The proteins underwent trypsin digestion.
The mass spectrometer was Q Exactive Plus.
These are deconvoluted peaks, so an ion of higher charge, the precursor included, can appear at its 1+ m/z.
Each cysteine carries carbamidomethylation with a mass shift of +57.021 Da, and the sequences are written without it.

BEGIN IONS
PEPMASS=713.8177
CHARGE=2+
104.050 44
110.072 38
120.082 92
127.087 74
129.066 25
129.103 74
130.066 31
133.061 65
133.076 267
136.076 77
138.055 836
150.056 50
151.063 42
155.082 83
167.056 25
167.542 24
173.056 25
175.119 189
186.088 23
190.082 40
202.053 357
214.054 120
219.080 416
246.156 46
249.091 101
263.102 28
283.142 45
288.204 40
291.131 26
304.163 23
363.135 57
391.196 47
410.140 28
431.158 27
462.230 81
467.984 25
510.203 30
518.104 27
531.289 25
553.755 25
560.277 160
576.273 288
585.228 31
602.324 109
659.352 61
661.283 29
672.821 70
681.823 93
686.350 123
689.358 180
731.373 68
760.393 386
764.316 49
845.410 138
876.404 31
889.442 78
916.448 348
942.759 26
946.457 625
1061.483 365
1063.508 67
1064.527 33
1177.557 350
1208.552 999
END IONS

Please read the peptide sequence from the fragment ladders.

Precursor neutral mass is 1425.621 Da (m/z 713.8177, charge state 2+).

In the y series, reading runs from the C-terminus and begins at water plus a proton (19.018):
y1 175.119: +156.101 = R
y2 304.163: +129.044 = E
y3 391.196: +87.033 = S
y4 462.230: +71.034 = A
y5 576.273: +114.043 = N
y6 689.358: +113.085 = L/I
y7 760.393: +71.035 = A
y8 889.442: +129.049 = E
y9 946.457: +57.015 = G
y10 1061.483: +115.026 = D
y11 1208.552: +147.069 = F
Taking the last y ion from MH+ leaves 218.08 = tentatively A + M(+15.99), or M + S, order unknown

Combined: <gap 218.08>FDGEALNASER. These steps give only the mass of each gap. L = Leu or Ile.

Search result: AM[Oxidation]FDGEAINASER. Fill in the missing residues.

AM[Oxidation] accounts for the 218.08 gap (calc. 218.073).
Whole peptide: calculated 1425.619 Da, measured 1425.621.

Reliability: 0.99
Marked peaks:
1208.552 → y(11)
946.457 → y(9)
219.080 → b(2)
760.393 → y(7)
1061.483 → y(10)
576.273 → y(5)
175.119 → y(1)
689.358 → y(6)
120.082 → imm. F
155.082 → b(2)-CH4SO
462.230 → y(4)
889.442 → y(8)
391.196 → y(3)
104.050 → imm. M
410.140 → internal M[Oxidation]FD
263.102 → internal FD
173.056 → internal DG
186.088 → internal NA
304.163 → y(2)